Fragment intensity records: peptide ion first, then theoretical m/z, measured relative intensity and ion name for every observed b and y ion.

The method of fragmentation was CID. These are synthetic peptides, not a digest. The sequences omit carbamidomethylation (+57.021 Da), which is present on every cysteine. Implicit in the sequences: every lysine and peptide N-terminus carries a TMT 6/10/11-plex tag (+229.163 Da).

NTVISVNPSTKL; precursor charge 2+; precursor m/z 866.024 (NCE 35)
344.213	16 b1,
444.771	2 y6^2,
445.261	32 b2,
489.360	14 y2,
544.329	63 b3,
590.407	12 y3,
643.898	5 y10^2,
657.413	61 b4,
677.440	8 y4,
744.445	39 b5,
774.492	100 y5,
800.477	59 b11^2,
843.514	38 b6,
888.535	64 y6,
957.557	60 b7,
987.604	25 y7,
1054.609	2 b8,
1074.636	84 y8,
1141.641	5 b9,
1187.720	59 y9,
1242.689	4 b10,
1286.788	17 y10,
1387.836	10 y11

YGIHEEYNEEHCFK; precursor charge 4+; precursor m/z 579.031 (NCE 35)
342.191	8 y3^2,
350.703	34 b4^2,
376.276	26 y1,
393.234	2 b1,
410.720	16 y4^2,
415.224	27 b5^2,
450.255	10 b2,
475.242	13 y5^2,
479.745	35 b6^2,
523.344	58 y2,
538.575	9 y10^3,
539.763	3 y6^2,
544.249	43 b11^3,
561.277	13 b7^2,
563.339	56 b3,
584.261	3 y11^3,
596.785	7 y7^2,
597.593	22 b12^3,
618.298	22 b8^2,
640.963	2 y13^3,
646.616	2 b13^3,
678.316	35 y8^2,
682.820	41 b9^2,
683.375	100 y3,
700.398	13 b4,
742.838	39 y9^2,
747.341	59 b10^2,
807.359	63 y10^2,
815.870	16 b11^2,
820.434	8 y4,
829.441	4 b5,
932.430	2 y12^2,
949.476	2 y5,
958.483	4 b6,
1121.547	3 b7,
1493.675	1 b10

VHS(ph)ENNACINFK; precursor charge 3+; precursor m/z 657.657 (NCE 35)
317.152	2 b3^2,
319.197	1 y3^2,
329.239	2 b1,
375.739	5 y4^2,
376.276	44 y1,
381.673	2 b4^2,
438.694	8 b5^2,
455.755	6 y5^2,
466.298	7 b2,
491.273	4 y6^2,
495.716	29 b6^2,
523.344	36 y2,
531.234	80 b7^2,
548.295	13 y7^2,
605.316	7 y8^2,
611.250	96 b8^2,
633.296	10 b3,
637.387	100 y3,
667.792	14 b9^2,
669.837	2 y9^2,
724.813	40 b10^2,
750.471	47 y4,
753.336	2 y10^2,
762.339	3 b4,
798.347	38 b11^2,
821.866	2 y11^2,
876.381	5 b5,
910.502	28 y5,
981.539	5 y6,
990.424	3 b6,
1061.461	9 b7,
1095.582	1 y7,
1221.492	1 b8

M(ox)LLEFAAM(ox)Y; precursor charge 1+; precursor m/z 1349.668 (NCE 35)
490.290	4 b2,
603.374	14 b3,
732.416	34 b4,
879.485	46 b5,
950.522	75 b6,
973.470	3 y8,
1021.559	100 b7,
1168.594	65 b8

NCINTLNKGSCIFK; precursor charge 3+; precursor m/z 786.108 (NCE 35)
344.213	24 b1,
376.276	70 y1,
504.244	47 b2,
523.344	63 y2,
617.328	37 b3,
636.428	32 y3,
649.389	40 y7^2,
706.410	79 y8^2,
708.905	100 b8^2,
731.371	63 b4,
737.416	34 b9^2,
762.952	54 y9^2,
796.459	23 y4,
813.476	48 y10^2,
832.418	30 b5,
860.947	30 b11^2,
870.498	85 y11^2,
883.491	25 y5,
917.489	85 b12^2,
927.040	73 y12^2,
940.512	87 y6,
945.503	26 b6,
991.024	44 b13^2,
1007.055	82 y13^2,
1059.545	28 b7,
1297.770	9 y7,
1411.813	12 y8,
1416.803	9 b8,
1560.857	2 b10,
1625.945	1 y10,
1739.988	2 y11

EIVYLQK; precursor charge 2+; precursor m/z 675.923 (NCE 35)
359.213	64 b1,
376.276	38 y1,
472.297	69 b2,
504.334	45 y2,
571.365	83 b3,
617.418	51 y3,
734.429	52 b4,
780.482	100 y4,
847.513	40 b5,
879.550	76 y5,
975.571	25 b6,
992.634	47 y6